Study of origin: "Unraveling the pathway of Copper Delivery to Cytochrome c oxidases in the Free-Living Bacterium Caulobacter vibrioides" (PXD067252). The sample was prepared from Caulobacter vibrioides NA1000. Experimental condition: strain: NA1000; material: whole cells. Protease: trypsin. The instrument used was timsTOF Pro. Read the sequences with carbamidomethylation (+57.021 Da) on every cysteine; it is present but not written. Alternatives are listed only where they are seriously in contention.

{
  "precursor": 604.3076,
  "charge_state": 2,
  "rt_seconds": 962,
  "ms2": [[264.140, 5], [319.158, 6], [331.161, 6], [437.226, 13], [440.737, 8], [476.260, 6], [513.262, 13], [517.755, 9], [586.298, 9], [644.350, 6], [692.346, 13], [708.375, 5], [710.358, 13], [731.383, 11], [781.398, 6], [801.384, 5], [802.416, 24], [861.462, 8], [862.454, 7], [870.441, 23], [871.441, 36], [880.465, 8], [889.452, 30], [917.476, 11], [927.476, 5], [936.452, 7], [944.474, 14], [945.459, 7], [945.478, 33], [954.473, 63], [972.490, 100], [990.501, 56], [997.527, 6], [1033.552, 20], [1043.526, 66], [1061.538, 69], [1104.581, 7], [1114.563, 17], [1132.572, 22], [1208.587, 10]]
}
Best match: YVGRPASASTAAG
Match confidence: 99%
Modified residues: none; Formula: C51H82N16O18; Mass error: +1.1 ppm; Cleavages seen: 9 of 12; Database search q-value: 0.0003; Protein match: 2-oxoglutarate dehydrogenase E1 component (sucA, A0A0H3C4B5); Position in protein: 957-969; Taxon: Caulobacter vibrioides; Observed mass: 1206.601 Da; Cleavage: one end was not made by the enzyme; Order not shown by the fragments: Y1-V2, G3-R4, P5-A6
Labelled peaks: 319.158 y4+, 331.161 ASTA internal, 476.260 b4+, 644.350 b6+, 731.383 b7+, 802.416 b8+, 861.462 a9+, 870.441 y10-H2O+, 871.441 b9-H2O+, 889.452 b9+, 945.478 y11+, 972.490 b10-H2O+, 990.501 b10+, 1043.526 b11-H2O+, 1061.538 b11+, 1104.581 a12+, 1114.563 b12-H2O+, 1132.572 b12+